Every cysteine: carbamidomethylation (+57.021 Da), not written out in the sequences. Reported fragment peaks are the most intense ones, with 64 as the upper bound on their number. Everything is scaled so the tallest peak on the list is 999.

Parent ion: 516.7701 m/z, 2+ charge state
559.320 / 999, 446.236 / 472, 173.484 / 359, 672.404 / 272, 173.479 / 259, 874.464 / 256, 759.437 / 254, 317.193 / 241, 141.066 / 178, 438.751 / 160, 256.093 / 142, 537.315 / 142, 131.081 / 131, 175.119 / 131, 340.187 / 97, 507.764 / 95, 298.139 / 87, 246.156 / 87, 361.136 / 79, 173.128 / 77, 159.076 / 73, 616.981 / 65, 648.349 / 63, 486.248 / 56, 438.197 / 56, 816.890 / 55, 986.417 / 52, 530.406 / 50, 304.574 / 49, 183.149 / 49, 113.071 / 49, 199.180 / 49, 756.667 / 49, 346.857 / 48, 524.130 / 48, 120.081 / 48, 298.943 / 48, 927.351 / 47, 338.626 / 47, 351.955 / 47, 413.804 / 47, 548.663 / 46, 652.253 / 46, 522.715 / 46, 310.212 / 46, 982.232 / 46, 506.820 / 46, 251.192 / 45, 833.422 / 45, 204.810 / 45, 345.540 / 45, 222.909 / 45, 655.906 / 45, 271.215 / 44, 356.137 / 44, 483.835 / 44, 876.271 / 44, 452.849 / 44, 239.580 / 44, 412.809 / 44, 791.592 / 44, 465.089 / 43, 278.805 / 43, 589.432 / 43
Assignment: GTDSLLEAAR
Chance of being right: 0.99
Mods: none | Molecular formula: C42H73N13O17 | Share of listed intensity explained: 51% | Bond coverage: 8 of 9 | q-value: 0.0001 | Order not fixed by the main ion series: G1-T2
Peak labels: 559.320: y5, 446.236: y4, 672.404: y6, 874.464: y8, 759.437: y7, 317.193: y3, 141.066: b2-H2O, 256.093: b3-H2O, 131.081: a2, 175.119: y1, 507.764: prec-H2O 2+, 246.156: y2, 361.136: b4, 159.076: b2

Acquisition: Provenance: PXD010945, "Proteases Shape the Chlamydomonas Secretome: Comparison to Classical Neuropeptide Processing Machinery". Derived from Chlamydomonas reinhardtii. Experimental condition: material: soluble secretome of mating gametes; extract: SDS-PAGE gel slice, tryptic digest. Cleaved with trypsin. Fragmentation: HCD; instrument: Orbitrap Fusion.